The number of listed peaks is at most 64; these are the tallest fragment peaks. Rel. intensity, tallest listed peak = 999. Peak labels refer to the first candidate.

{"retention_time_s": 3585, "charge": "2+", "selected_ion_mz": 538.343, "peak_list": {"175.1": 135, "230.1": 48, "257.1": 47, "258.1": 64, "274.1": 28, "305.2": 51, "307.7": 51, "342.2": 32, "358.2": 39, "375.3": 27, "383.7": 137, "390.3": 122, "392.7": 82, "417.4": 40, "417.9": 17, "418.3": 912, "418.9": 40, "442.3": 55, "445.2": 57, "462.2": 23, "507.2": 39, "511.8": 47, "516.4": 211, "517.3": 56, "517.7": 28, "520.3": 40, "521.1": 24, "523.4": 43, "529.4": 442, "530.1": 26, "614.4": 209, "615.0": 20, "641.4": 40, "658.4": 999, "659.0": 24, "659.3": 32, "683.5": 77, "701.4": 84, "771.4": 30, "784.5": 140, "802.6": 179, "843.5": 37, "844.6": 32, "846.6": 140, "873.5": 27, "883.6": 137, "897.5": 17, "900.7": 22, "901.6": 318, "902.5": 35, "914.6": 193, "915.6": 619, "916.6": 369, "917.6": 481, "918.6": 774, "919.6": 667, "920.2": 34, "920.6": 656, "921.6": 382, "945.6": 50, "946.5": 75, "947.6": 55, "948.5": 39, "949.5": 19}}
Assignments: 658.4 [y6]; 418.3 [b1]; 529.4 [precursor-H2O++]; 901.6 [b6]; 614.4 [b3]; 802.6 [b5]; 784.5 [b5-H2O]; 883.6 [b6-H2O]; 175.1 [y1]; 390.3 [a1]; 701.4 [b4]; 683.5 [b4-H2O]; 445.2 [y4-NH3]; 641.4 [y6-NH3]; 358.2 [y3-NH3]; 902.5 [b6 isotope]; 274.1 [y2]; 375.3 [y3]; 462.2 [y4]
Rank 1: (+304.21)-LPVSTVR
Probability correct: 0.99
Mods: a TMTpro tag on the N-terminus
Monoisotopic mass: 1074.6722 Da
Bonds covered: 5 of 6
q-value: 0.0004

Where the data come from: Species of origin: Streptomyces formicae. Sample details: material: whole-cell biomass; medium: SFM agar; time: 5 days growth. Digested with trypsin. Instrument: Orbitrap Eclipse; fragmentation: CID. Low-resolution MS/MS; allow 0.5 m/z on fragment masses.